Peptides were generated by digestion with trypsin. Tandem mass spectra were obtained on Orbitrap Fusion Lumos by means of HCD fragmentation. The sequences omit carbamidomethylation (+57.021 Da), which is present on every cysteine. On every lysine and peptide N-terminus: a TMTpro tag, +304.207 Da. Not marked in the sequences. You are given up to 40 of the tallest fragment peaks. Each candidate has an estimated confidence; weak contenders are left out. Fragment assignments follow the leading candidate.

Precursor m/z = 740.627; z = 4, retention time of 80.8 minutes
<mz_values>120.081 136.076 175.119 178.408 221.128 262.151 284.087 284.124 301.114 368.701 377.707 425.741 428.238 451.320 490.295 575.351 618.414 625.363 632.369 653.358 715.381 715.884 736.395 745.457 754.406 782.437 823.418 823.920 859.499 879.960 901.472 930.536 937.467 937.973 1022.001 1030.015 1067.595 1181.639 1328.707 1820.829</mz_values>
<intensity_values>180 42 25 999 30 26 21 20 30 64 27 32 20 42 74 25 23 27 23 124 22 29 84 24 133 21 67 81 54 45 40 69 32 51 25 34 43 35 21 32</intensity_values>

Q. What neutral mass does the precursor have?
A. M = (m/z − 1.00728) × 4 = 2958.479 Da.

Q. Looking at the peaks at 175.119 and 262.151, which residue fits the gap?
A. Taking the difference yields 87.032, in agreement with serine (S), residue mass 87.032.

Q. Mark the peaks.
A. y1 175.119, y2 262.151, y5 575.351, y7 745.457, y8 859.499, y9 930.536, y10 1067.595, y11 1181.639, y12 1328.707, y13++ 715.381, y15++ 823.418, y16++ 879.960, y17++ 937.467, y19++ 1030.015, b3 490.295, b4 653.358, b5 754.406, b6 901.472, b5-H2O 736.395, a4 625.363, GQD internal 301.114, F immonium 120.081, Y immonium 136.076, y13++ isotope 715.884, y15++ isotope 823.920, y17++ isotope 937.973

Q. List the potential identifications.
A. GAGYTFGQDISETFNHANGLTLVSR
Probability correct: 99%

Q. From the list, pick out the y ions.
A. y1, y2, y5, y7, y8, y9, y10, y11, y12, y13, y15, y16, y17 and y19.

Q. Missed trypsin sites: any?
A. Zero.

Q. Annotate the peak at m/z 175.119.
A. The m/z 175.119 peak is y1, meaning the last residue (R), charge 1+.

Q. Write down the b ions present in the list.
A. b3, b4, b5 and b6.